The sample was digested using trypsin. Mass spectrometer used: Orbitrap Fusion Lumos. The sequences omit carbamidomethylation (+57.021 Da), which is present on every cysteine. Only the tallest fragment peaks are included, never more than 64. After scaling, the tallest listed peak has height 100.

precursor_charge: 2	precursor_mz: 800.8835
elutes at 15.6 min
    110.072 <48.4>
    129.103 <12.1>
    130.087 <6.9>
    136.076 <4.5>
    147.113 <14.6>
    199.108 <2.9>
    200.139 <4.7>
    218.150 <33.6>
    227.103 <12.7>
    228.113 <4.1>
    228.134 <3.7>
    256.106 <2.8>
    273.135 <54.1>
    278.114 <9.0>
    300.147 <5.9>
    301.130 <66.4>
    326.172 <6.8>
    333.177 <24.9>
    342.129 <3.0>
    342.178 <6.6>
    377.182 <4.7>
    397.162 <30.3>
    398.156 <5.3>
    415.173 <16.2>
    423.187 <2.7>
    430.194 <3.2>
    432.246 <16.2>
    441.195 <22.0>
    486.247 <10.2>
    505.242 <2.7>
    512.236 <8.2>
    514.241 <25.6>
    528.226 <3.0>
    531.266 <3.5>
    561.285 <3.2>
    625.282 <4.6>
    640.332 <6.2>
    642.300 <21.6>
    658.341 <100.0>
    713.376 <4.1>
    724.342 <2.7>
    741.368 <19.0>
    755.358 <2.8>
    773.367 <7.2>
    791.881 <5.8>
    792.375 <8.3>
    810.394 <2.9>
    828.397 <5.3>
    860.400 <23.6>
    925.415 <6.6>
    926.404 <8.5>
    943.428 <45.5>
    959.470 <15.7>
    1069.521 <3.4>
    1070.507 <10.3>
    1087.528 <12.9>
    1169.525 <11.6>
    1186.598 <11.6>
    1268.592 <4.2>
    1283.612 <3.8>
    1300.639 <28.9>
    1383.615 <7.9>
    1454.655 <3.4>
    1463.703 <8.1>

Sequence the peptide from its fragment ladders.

Precursor m/z 800.8835 at 2+ works out to 1599.752 Da neutral mass.

y ladder, starting at 19.018 for water plus a proton, read from the C-terminus:
y1 147.113: +128.095 = K
y2 218.150: +71.037 = A
y3 333.177: +115.027 = D
y4 432.246: +99.069 = V
y5 561.285: +129.039 = E
y6 658.341: +97.056 = P
y7 773.367: +115.026 = D
y8 860.400: +87.033 = S
y9 959.470: +99.070 = V
y10 1087.528: +128.058 = Q
y11 1186.598: +99.070 = V
y12 1300.639: +114.041 = N
y13 1463.703: +163.064 = Y
Gap between the last y ion and the whole peptide (MH+): 137.06 = H

b series, N-terminal end first, starting from the mass of a proton (1.007):
b2 301.130: +300.123 = a gap that fits H + Y, or N + W (order open)
b3 415.173: +114.043 = N
b4 514.241: +99.068 = V
b5 642.300: +128.059 = Q
b6 741.368: +99.068 = V
b7 828.397: +87.029 = S
b8 943.428: +115.031 = D
b10 1169.525: +226.097 = a gap that fits E + P (order open)
b11 1268.592: +99.067 = V
b12 1383.615: +115.023 = D
b13 1454.655: +71.040 = A
Remainder from the last b ion to MH+ minus water: 128.09 = K

Matched to HYNVQVSDPEVDAK, 1599.753 Da calc.

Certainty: 99%
Peak assignments: 658.341 (y6), 301.130 (b2), 273.135 (a2), 110.072 (Imm-H), 943.428 (b8), 218.150 (y2), 397.162 (b3-H2O), 1300.639 (y12), 514.241 (b4), 333.177 (y3), 860.400 (y8), 441.195 (internal DPEV), 642.300 (b5), 741.368 (b6), 415.173 (b3), 432.246 (y4), 959.470 (y9), 147.113 (y1), 1087.528 (y10), 227.103 (internal PE), 129.103 (y1-H2O), 1169.525 (b10), 1186.598 (y11), 1070.507 (y10-NH3), 486.247 (a4), 278.114 (internal YN), 926.404 (b8-NH3), 792.375 (precursor-NH3^2+), 512.236 (b9-NH3^2+), 1463.703 (y13), 1383.615 (b12), 773.367 (y7), 130.087 (y1-NH3), 326.172 (internal PEV), 925.415 (b8-H2O), 342.178 (internal NVQ), 640.332 (y6-H2O), 791.881 (precursor-H2O^2+), 828.397 (b7), 200.139 (y2-H2O), 377.182 (internal YNV), 136.076 (Imm-Y), 1268.592 (b11), 713.376 (a6), 1283.612 (y12-NH3), 228.134 (internal VQ), 1454.655 (b13), 1069.521 (y10-H2O), 430.194 (internal QVSD), 561.285 (y5), 342.129 (internal DPE), 199.108 (internal PE-CO), 810.394 (b7-H2O), 755.358 (y7-H2O), 505.242 (internal YNVQ), 724.342 (b6-NH3)